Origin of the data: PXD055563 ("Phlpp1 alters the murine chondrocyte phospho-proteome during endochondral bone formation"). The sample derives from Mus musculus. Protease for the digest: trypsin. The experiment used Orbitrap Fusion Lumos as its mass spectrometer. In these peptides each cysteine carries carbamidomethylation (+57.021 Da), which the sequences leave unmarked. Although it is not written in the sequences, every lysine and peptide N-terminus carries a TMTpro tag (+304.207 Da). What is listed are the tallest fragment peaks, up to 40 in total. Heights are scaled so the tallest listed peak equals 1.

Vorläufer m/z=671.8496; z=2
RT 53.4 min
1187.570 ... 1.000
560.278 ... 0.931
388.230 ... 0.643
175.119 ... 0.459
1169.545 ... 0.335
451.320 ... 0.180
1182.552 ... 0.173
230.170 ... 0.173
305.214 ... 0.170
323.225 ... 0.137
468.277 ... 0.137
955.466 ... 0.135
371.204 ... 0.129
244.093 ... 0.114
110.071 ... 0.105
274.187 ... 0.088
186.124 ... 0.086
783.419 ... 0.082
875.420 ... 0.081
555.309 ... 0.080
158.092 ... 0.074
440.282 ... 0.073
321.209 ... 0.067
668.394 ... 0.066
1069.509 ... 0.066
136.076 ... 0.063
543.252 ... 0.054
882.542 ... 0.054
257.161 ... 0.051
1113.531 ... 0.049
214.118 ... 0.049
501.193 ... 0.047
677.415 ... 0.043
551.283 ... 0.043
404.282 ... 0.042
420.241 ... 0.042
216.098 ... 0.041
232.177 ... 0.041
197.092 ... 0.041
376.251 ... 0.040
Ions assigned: y1 +R (175.119); y2 +V (274.187); y3 +N (388.230); y5 +GD (560.278); y8 +SLD (875.420); b1 +Y (468.277); b2 +S (555.309); b3 +L (668.394); b4 +D (783.419); b6 +GD (955.466); b7 +N (1069.509); y1-NH3 (158.092); y2-NH3 (257.161); y3-NH3 (371.204); y5-NH3 (543.252); a1 (440.282); int(NV-CO) (186.124); int(NV) (214.118); immonium Y (136.076); tag ion (305.214)
Top candidate: YSLDGDNVR
Confidence in the match: confident
Alternative assignments: -
Mods: only the fixed ones
Elemental formula: C51[13C]7H92N14[15N]2O20
Theoretical neutral mass: 1341.6849 Da
Error: -0.2 ppm
Share of listed intensity explained: 56%
Bond coverage: 7 of 8
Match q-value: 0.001
Peptide ends: one end was not made by the enzyme